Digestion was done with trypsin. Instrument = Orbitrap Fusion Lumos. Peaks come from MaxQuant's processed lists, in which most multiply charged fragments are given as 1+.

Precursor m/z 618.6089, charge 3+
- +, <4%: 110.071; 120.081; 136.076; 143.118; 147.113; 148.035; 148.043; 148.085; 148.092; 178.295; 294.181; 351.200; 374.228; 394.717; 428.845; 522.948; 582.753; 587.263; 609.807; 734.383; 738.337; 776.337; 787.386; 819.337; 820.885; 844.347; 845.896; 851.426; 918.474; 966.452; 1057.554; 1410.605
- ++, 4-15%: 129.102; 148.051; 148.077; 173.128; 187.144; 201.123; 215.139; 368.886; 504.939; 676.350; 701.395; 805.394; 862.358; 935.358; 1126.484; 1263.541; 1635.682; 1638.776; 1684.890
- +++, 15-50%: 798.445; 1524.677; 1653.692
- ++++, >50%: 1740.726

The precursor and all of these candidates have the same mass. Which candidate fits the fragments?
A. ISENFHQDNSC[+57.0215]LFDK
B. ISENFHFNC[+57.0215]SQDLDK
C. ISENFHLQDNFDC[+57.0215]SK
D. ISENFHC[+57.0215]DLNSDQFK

D. How many b and y ions match? 8 for A, 8 for B, 8 for C and 11 for D.

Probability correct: 99%
Peak identities:
ion	m/z
y14	1740.726
y13	1653.692
y10	1263.541
y13-H2O	1635.682
y1-H2O	129.102
y9	1126.484
a2	173.128
b2	201.123
y14-NH3^2	862.358
y11	1410.605
y1	147.113
y8	966.452
y2	294.181
y6	738.337
imm F	120.081
imm H	110.071
y7	851.426